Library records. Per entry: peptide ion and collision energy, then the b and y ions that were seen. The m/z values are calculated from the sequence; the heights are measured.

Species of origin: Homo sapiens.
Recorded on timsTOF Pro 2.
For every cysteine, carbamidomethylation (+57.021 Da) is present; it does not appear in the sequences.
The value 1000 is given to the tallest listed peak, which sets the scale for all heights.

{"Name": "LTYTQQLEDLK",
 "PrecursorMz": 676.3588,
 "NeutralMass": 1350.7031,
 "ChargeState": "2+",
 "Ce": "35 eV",
 "ions": {"1238.626": [283, "y10"],"1205.605": [130, "b10"],"1137.579": [277, "y9"],"977.494": [440, "b8"],"974.515": [804, "y8"],"873.468": [1000, "y7"],"745.409": [598, "y6"],"735.367": [587, "b6"],"617.350": [489, "y5"],"504.266": [337, "y4"],"479.250": [478, "b4"],"375.224": [630, "y3"],"260.197": [473, "y2"]}}

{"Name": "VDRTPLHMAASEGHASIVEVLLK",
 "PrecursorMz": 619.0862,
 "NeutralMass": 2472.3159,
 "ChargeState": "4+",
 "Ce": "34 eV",
 "ions": {"1365.658": [438, "b13"],"1165.694": [244, "y11"],"1107.570": [133, "b21++"],"1051.028": [95, "b20++"],"1021.525": [89, "b9"],"1001.494": [330, "b19++"],"971.614": [479, "y9"],"950.488": [102, "b8"],"936.973": [219, "b18++"],"900.576": [498, "y8"],"887.439": [346, "b17++"],"830.897": [270, "b16++"],"827.945": [286, "y16++"],"819.447": [552, "b7"],"813.544": [282, "y7"],"762.425": [308, "y15++"],"726.906": [273, "y14++"],"700.460": [673, "y6"],"691.388": [467, "y13++"],"683.333": [416, "b13++"],"682.388": [1000, "b6"],"654.822": [190, "b12++"],"647.872": [292, "y12++"],"601.392": [178, "y5"],"590.301": [276, "b11++"],"583.351": [244, "y11++"],"554.840": [305, "y10++"],"546.785": [171, "b10++"],"511.266": [530, "b9++"],"475.747": [406, "b8++"],"472.349": [311, "y4"],"472.251": [149, "b4"],"410.227": [956, "b7++"],"373.281": [375, "y3"],"371.204": [381, "b3"],"260.197": [533, "y2"]}}

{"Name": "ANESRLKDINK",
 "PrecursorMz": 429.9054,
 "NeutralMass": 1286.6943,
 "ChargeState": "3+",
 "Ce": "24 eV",
 "ions": {"914.469": [275, "b8"],"730.446": [424, "y6"],"671.347": [403, "b6"],"608.836": [1000, "y10++"],"558.263": [398, "b5"],"551.814": [725, "y9++"],"489.267": [515, "y4"],"487.293": [679, "y8++"],"374.240": [250, "y3"]}}

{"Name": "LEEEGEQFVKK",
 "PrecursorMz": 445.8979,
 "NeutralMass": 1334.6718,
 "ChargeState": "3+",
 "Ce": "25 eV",
 "ions": {"1093.552": [80, "y9"],"964.510": [264, "y8"],"835.467": [846, "y7"],"815.342": [141, "b7"],"778.446": [278, "y6"],"687.283": [256, "b6"],"649.403": [135, "y5"],"611.801": [350, "y10++"],"558.241": [193, "b5"],"547.280": [1000, "y9++"],"521.345": [438, "y4"],"482.759": [468, "y8++"],"418.237": [339, "y7++"],"374.276": [485, "y3"],"372.177": [284, "b3"],"275.208": [342, "y2"]}}

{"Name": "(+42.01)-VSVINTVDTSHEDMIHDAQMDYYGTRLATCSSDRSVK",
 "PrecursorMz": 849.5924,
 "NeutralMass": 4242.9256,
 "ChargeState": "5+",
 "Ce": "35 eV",
 "ions": {"850.923": [1000, "y15++"],"656.361": [760, "b6"],"441.271": [814, "b4"],"328.187": [706, "b3"],"229.118": [520, "b2"]}}

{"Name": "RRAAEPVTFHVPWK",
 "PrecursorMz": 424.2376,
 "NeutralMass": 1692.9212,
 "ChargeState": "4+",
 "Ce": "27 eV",
 "ions": {"1028.564": [747, "b9"],"881.495": [92, "b8"],"813.441": [155, "y6"],"681.379": [451, "b6"],"681.375": [479, "b12++"],"666.372": [394, "y5"],"632.849": [655, "b11++"],"584.326": [528, "b5"],"583.315": [789, "b10++"],"529.313": [648, "y4"],"514.785": [704, "b9++"],"441.251": [521, "b8++"],"430.245": [1000, "y3"],"390.727": [937, "b7++"],"341.193": [225, "b6++"],"333.192": [514, "y2"],"292.667": [873, "b5++"]}}

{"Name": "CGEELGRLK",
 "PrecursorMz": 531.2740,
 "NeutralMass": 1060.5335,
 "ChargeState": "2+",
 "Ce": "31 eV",
 "ions": {"915.435": [719, "b8"],"901.510": [294, "y8"],"844.489": [925, "y7"],"802.351": [247, "b7"],"715.446": [548, "y6"],"589.229": [781, "b5"],"586.404": [925, "y5"],"476.145": [651, "b4"],"473.319": [767, "y4"],"347.102": [1000, "b3"]}}

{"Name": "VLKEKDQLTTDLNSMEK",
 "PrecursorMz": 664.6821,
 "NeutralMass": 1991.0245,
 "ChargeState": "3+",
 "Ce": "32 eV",
 "ions": {"1522.742": [430, "y13"],"1151.561": [253, "y10"],"1038.477": [1000, "y9"],"954.562": [317, "b8"],"946.985": [213, "y16++"],"937.430": [213, "y8"],"923.467": [452, "b16++"],"890.443": [461, "y15++"],"858.945": [95, "b15++"],"841.478": [583, "b7"],"836.382": [335, "y7"],"826.396": [290, "y14++"],"793.425": [362, "b14++"],"721.355": [95, "y6"],"713.419": [199, "b6"],"640.314": [299, "y11++"],"636.346": [389, "b11++"],"608.271": [651, "y5"],"598.392": [113, "b5"],"578.832": [439, "b10++"],"528.308": [751, "b9++"],"494.228": [281, "y4"],"477.785": [547, "b8++"],"421.243": [362, "b7++"],"276.155": [154, "y2"]}}